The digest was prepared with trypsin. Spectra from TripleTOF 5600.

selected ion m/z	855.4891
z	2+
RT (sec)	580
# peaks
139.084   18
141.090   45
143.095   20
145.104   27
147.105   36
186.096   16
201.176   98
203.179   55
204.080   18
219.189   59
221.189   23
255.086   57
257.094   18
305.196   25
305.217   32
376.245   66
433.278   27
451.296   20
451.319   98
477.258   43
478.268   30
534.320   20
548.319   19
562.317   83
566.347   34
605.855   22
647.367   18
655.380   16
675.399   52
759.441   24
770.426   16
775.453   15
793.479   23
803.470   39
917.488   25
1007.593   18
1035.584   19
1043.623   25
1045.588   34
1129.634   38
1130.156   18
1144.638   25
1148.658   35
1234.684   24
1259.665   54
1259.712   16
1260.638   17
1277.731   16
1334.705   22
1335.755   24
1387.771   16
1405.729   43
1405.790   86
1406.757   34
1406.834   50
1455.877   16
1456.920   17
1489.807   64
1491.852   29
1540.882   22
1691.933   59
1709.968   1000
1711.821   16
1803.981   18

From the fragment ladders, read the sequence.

The neutral mass of the precursor (m/z 855.4891, 2+) is 1708.964 Da.

The y series goes from the C-terminus, and its starting value is water plus a proton (19.018):
y1 451.319: +432.301 = K(+304.21)
y2 566.347: +115.028 = D
y4 793.479: +227.132 = a gap (could be A + R, or L/I + N, or Q + V, in either order)
y6 1035.584: +242.105 = a gap (could be N + Q, in either order)
y7 1148.658: +113.074 = L/I
y9 1334.705: +186.047 = a gap (could be A + D, or E + G, in either order)
MH+ exceeds the last y ion by 375.27, corresponding to A with the terminal +304.21

b ladder (N-terminus first), start = proton (1.007):
b1 376.245: +375.238 = A with the terminal +304.21
b2 433.278: +57.033 = G
b3 562.317: +129.039 = E
b4 675.399: +113.082 = L/I
b5 803.470: +128.071 = Q
b? 1144.638: +341.168 = residues left unassigned
b? 1259.665: +115.027 = D
From the final b ion to the full peptide (MH+, water subtracted): 432.30 = K(+304.21)

From b 803.470, y 793.479 and the neutral mass: 114.03 = N

What the steps support is (itraq8)-AGELQN[gap 227.132]DK(itraq8); they leave the rest open. Each L may be isoleucine.

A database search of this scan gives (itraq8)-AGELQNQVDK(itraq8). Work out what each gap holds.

The gap of 227.132 is QV, calculated 227.127.
Peptide mass: 1708.957 Da (calculated).

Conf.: 0.99
What each peak is: intact tag (305.217); b1 (376.245); b2 (433.278); y1 (451.319); a3 (534.320); b3 (562.317); y2 (566.347); b4 (675.399); y4-H2O (775.453); y4 (793.479); b5 (803.470); b6 (917.488); y6 (1035.584); b8 (1144.638); y7 (1148.658); b9 (1259.665); y8-H2O (1259.712); y9 (1334.705); precursor (1709.968)